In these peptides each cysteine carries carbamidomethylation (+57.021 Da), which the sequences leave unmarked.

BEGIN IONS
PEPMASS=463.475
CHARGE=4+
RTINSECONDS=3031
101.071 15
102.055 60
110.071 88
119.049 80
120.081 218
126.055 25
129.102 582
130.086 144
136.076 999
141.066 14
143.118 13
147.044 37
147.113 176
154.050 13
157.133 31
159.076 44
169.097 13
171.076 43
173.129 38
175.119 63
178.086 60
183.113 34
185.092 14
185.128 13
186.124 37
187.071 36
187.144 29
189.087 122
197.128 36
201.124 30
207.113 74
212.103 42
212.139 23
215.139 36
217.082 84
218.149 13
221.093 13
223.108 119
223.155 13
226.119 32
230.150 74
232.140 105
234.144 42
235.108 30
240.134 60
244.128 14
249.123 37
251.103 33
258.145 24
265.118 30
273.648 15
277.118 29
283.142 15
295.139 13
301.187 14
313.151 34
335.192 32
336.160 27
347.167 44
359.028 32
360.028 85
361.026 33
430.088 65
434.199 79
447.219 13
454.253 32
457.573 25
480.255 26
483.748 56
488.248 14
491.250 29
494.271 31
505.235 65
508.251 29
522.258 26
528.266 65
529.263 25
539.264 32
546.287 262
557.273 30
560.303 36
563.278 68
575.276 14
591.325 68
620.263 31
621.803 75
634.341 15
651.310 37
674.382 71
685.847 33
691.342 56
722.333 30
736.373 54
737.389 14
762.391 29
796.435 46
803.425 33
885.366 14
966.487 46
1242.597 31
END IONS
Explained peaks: 147.113 [y1], 234.144 [y2], 335.192 [y3], 546.287 [y5], 273.648 [y5++], 674.382 [y6], 803.425 [y7], 966.487 [y8], 483.748 [y8++], 1242.597 [y10], 621.803 [y10++], 685.847 [y11++], 457.573 [y11+++], 736.373 [y12++], 491.250 [y12+++], 563.278 [y14+++], 251.103 [b2], 129.102 [y1-H2O], 130.086 [y1-NH3], 529.263 [y5-NH3], 539.264 [y9-H2O++], 434.199 [b7-H2O++], 223.108 [a2], 171.076 [internal TS-H2O], 189.087 [internal TS], 212.103 [internal PN], 212.139 [internal TK-H2O], 217.082 [internal SE], 230.150 [internal TK], 240.134 [internal EK-H2O], 249.123 [internal FE-CO], 258.145 [internal EK], 277.118 [internal FE], 295.139 [internal PNT-H2O], 313.151 [internal PNT], 102.055 [immonium E], 120.081 [immonium F], 136.076 [immonium Y]
Plausible peptides:
1. YSETKFEYEKPNTSK, probability 0.99
Mods: none
Molecular formula: C83H123N19O29
Intensity explained: 64%
Cleavages seen: 12 of 14
Measured neutral mass: 1849.871 Da
Order not fixed by the main ion series: F6-E7, P11-N12

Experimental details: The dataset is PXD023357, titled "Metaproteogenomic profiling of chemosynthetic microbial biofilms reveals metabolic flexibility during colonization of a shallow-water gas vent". Recorded for this sample: organism: microbial mat metagenome (Epsilon- and Gammaproteobacteria); material: filamentous microbial biofilm; setting: shallow-water marine gas vent, about 3 m depth; extract: total protein, Laemmli buffer and urea, in-gel trypsin digest; method: label-free nanoLC-MS/MS, C18, Q Exactive HF, data-dependent acquisition. The proteins underwent trypsin digestion.